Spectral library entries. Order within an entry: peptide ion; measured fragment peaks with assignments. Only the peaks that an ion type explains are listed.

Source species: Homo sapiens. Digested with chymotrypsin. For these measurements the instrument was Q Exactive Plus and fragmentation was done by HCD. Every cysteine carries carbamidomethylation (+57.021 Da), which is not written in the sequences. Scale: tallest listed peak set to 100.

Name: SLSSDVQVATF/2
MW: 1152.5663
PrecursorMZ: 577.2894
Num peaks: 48
101.071 3 immonium Q
120.081 44 immonium F
145.097 8 int AT-28
147.077 2 int SS-28
157.060 2 int SS-18
166.086 60 y1
171.113 2 int VA
173.092 15 int AT
173.128 100 a2
175.071 2 int SS
183.112 3 b2-18
187.107 2 int DV-28
200.139 4 int VQ-28
201.123 36 b2
203.065 2 int SD
215.100 2 int DV
228.134 12 int VQ
249.123 11 y2-18
254.149 2 int VAT-18
267.133 50 y2
270.144 3 b3-18
272.087 4 int SSD-18
272.160 3 int VAT
288.155 5 b3
290.098 10 int SSD
299.171 10 int QVA
302.134 3 int SDV
320.160 10 y3-18
327.203 3 int VQV
338.171 2 y3
343.161 5 int DVQ
357.173 2 b4-18
389.166 8 int SSDV
400.218 2 int QVAT
403.180 1 int LSSD
419.229 8 y4-18
430.192 3 int SDVQ
442.228 3 int DVQV
472.201 10 b5-18
490.214 6 b5
547.285 4 y5-18
565.297 2 y5
571.273 8 b6-18
589.280 6 b6
699.333 6 b7-18
700.320 2 b7-17
717.343 10 b7
798.392 4 b8-18
Conf.: 99%

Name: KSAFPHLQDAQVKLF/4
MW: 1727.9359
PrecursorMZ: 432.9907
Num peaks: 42
101.071 27 immonium Q
101.108 3 a1
110.072 17 immonium H
120.081 100 immonium F
166.086 37 y1
199.107 6 b2-17
216.134 3 b2
228.171 20 int VK
235.119 16 int PH
242.151 4 int LQ
242.186 6 int KL
244.094 5 int QD
279.171 8 y2
287.171 15 b3
326.167 7 b6-17^2+
334.679 20 b6^2+
341.254 9 int VKL
357.177 7 int LQD
391.223 11 b7^2+
407.264 29 y3
446.737 7 b8-17^2+
455.251 31 b8^2+
469.314 7 int QVKL
476.261 4 int PHLQ
494.234 4 int HLQD
503.758 6 b9-18^2+
504.251 27 b9-17^2+
506.334 26 y4
512.765 84 b9^2+
531.290 5 b5
534.282 4 y14^3+
539.284 4 b10-18^2+
548.287 17 b10^2+
591.289 23 int PHLQD
612.311 3 b11^2+
617.367 28 y5-17
634.392 4 y5
651.325 4 b6-17
653.335 6 b12-17^2+
662.329 4 int PHLQDA
668.354 15 b6
781.428 12 b7
Conf.: 99%